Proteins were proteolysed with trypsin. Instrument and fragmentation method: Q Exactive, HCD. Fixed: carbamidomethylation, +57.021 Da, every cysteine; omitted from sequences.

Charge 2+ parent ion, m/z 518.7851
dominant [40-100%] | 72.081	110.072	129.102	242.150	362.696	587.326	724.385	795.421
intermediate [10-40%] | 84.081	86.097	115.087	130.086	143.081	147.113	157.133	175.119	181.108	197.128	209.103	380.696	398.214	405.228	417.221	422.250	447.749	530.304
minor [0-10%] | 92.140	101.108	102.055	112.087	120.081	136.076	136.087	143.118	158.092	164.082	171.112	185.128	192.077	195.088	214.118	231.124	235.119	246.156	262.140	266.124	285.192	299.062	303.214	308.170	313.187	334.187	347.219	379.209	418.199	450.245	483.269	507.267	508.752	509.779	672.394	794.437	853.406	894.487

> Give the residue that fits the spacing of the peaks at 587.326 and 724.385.
Measured gap 137.059 versus residue mass 137.059: a match to histidine (H).

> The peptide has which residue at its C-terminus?
Arginine, written R.

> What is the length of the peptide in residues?
Number of residues: 11.

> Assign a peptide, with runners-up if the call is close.
1. AAVAHGLGNAR | 99%

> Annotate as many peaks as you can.
175.119 y1 +R, 246.156 y2 +A, 417.221 y4 +GN, 530.304 y5 +L, 587.326 y6 +G, 724.385 y7 +H, 362.696 y7 2+, 795.421 y8 +A, 398.214 y8 2+, 894.487 y9 +V, 447.749 y9 2+, 483.269 y10 2+ +A, 143.081 b2 +AA, 242.150 b3 +V, 313.187 b4 +A, 450.245 b5 +H, 507.267 b6 +G, 158.092 y1-NH3, 115.087 a2, 285.192 a4, 422.250 a5, 509.779 prec-H2O 2+, 143.118 internal-AV-CO, 171.112 internal-AV, 181.108 internal-AH-CO, 195.088 internal-HG, 209.103 internal-AH, 266.124 internal-AHG, 308.170 internal-VAH, 379.209 internal-AVAH, 72.081 imm V, 86.097 imm L/I, 110.072 imm H, 112.087 imm R-NH3

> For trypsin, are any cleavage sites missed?
Missed sites: 0.

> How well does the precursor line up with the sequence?
theoretical_mz=518.7860; error=-1.7 ppm.

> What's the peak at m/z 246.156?
It is y2 at m/z 246.156: the last 2 residues (AR), charge 1+.